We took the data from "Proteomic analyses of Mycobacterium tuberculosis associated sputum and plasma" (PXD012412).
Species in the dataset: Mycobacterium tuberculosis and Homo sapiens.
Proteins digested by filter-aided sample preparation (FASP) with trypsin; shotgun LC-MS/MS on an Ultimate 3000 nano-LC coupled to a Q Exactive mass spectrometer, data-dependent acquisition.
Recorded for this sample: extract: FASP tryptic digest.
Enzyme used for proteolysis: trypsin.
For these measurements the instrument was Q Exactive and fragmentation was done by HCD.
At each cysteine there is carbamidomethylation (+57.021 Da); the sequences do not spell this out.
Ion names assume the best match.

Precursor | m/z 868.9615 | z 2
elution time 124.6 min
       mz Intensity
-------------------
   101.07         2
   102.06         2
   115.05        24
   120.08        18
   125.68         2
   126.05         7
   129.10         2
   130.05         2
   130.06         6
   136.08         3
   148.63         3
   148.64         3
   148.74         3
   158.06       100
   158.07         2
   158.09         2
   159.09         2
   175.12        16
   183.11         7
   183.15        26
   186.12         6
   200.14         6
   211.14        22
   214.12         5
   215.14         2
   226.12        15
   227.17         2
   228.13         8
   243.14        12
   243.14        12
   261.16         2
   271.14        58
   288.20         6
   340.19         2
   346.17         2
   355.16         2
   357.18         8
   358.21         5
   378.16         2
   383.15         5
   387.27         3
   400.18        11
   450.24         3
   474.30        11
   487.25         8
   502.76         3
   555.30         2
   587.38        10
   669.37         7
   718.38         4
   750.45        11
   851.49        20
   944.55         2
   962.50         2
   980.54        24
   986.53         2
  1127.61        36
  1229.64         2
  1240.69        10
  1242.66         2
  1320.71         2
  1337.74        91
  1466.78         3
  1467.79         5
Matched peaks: 175.12 [y1 +R]; 288.20 [y2 +L]; 387.27 [y3 +V]; 474.30 [y4 +S]; 587.38 [y5 +L]; 750.45 [y6 +Y]; 851.49 [y7 +T]; 980.54 [y8 +E]; 1127.61 [y9 +F]; 1240.69 [y10 +L]; 1337.74 [y11 +P]; 669.37 [y11++]; 1466.78 [y12 +E]; 158.06 [b1 +(carb)-N]; 271.14 [b2 +L]; 400.18 [b3 +E]; 158.09 [y1-NH3]; 555.30 [y9-H2O++]; 1320.71 [y11-NH3]; 383.15 [b3-NH3]; 130.06 [a1]; 243.14 [a2]; 183.15 [internal PL-CO]; 211.14 [internal PL]; 261.16 [internal LF]; 340.19 [internal LEP]; 358.21 [internal PLF]; 487.25 [internal EPLF]; 102.06 [Imm-E]; 120.08 [Imm-F]; 136.08 [Imm-Y]; 1467.79 [y12 isotope]
Top hit: (carb)-NLEPLFETYLSVLR 90%
PTMs: carbamylation on the N-terminus
Theoretical neutral mass: 1735.9145 Da
Bonds covered: 13 of 13
Neutral mass: 1735.908 Da